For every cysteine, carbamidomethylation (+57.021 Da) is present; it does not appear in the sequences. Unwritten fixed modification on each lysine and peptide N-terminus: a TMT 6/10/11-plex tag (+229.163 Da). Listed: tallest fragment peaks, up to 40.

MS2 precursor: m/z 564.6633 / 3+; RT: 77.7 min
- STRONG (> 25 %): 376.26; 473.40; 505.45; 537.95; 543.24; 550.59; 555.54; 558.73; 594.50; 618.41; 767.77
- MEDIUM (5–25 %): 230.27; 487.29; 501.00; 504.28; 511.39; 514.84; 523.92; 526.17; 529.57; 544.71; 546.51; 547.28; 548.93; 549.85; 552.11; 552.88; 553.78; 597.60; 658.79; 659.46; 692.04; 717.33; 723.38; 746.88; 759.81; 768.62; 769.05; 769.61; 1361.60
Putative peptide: RISMVEELEK, almost certain
Modified residues: only the fixed ones
Molecular formula: C68[13C]8H132N16[15N]2O22S
Calculated monoisotopic mass: 1690.9693 Da
Precursor error: -0.7 ppm
Explained intensity: 42%
Cleavages seen: 6 of 9
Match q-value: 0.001
Residues whose order the peaks leave open: R1-I2, S3-M4, V5-E6
Assigned peaks: 376.26: y1 | 473.40: b6 2+ | 487.29: y2-H2O | 505.45: y2 | 537.95: b7 2+ | 558.73: p-H2O 3+ | 594.50: b8 2+ | 597.60: y8 2+ | 618.41: y3 | 658.79: b9 2+ | 717.33: b4

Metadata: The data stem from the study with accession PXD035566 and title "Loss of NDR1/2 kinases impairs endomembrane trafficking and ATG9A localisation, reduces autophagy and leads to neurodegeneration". The sample was obtained from Mus musculus. Experimental condition: strain: C57BL/6J background; material: hippocampus; time: postnatal day 20; extract: total proteome (phospho-enrichment flow-through), high-pH reversed-phase fraction; tmt mix: 5 control and 5 Ndr1/2 double knockout hippocampi; fraction: high-pH fraction 4. Peptides were produced with trypsin as the protease. Fragmentation was carried out by CID, with Orbitrap Eclipse as the instrument. Fragment masses are of low resolution, good to about 0.5 m/z.